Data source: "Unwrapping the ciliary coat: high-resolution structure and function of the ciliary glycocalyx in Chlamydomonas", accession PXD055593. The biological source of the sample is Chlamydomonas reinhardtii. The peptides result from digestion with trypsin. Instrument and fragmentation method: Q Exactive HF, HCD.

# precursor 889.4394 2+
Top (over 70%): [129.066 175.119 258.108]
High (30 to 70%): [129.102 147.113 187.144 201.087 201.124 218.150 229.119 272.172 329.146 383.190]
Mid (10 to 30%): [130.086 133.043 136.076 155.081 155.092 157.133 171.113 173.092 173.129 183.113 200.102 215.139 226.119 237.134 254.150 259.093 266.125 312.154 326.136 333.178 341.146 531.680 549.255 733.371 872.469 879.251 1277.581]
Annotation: [(147.113, "y1 +K"), (218.150, "y2 +A"), (333.178, "y3 +D"), (549.255, "y5 +DT"), (733.371, "y7 +AI"), (129.066, "b2 +GA"), (258.108, "b3 +E"), (329.146, "b4 +A"), (129.102, "y1-H2O"), (130.086, "y1-NH3"), (201.124, "y2-NH3")]
Peptide call: GAEAVASGAVMTAIDTDAK, high, 90%
Chemical formula: C73H124N20O29S
Error: +4.4 ppm
Matched intensity: 40%
Bonds covered: 8 of 18
Source protein: Pyruvate kinase (CHLRE_05g234700v5, A0A2K3DST4)
Organism: Chlamydomonas reinhardtii
Observed mass: 1776.864 Da